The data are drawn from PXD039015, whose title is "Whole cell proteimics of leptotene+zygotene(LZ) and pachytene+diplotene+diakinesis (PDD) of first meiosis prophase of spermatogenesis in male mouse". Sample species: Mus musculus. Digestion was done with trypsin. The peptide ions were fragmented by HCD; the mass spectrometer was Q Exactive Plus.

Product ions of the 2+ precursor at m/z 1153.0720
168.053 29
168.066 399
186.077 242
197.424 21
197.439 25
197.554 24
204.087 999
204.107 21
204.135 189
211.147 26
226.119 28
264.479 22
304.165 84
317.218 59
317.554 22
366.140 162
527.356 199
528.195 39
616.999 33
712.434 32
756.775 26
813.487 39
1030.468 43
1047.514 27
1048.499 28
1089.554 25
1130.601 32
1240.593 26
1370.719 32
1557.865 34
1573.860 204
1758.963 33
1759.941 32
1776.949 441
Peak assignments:
| m/z | ion |
|---|---|
| 204.087 | oxonium HexNAc |
| 1776.949 | Y1 |
| 168.066 | oxonium HexNAc-2H2O |
| 186.077 | oxonium HexNAc-H2O |
| 1573.860 | Y0 |
| 527.356 | y_5 |
| 204.135 | y_2 |
| 366.140 | oxonium HexHexNAc |
| 304.165 | b_3 |
| 317.218 | y_3 |
| 813.487 | y_8 |
| 528.195 | oxonium Hex2HexNAc |
| 1370.719 | b_13 |
| 712.434 | y_7 |
| 226.119 | internal-QP |
| 1047.514 | b_10 |
Best match: GVFITN[+730.2644]ETGQPLIGK with an M+1 precursor - fairly confident
Chemical formula: C99H162N20O42 | Calculated monoisotopic mass: 2303.1156 Da | Matched intensity: 86% | Protein: Lysosomal alpha-glucosidase (Gaa, P70699) | Location: 465-479 | Protein's organism: Mus musculus | Observed mass: 2304.129 Da (M+1 peak)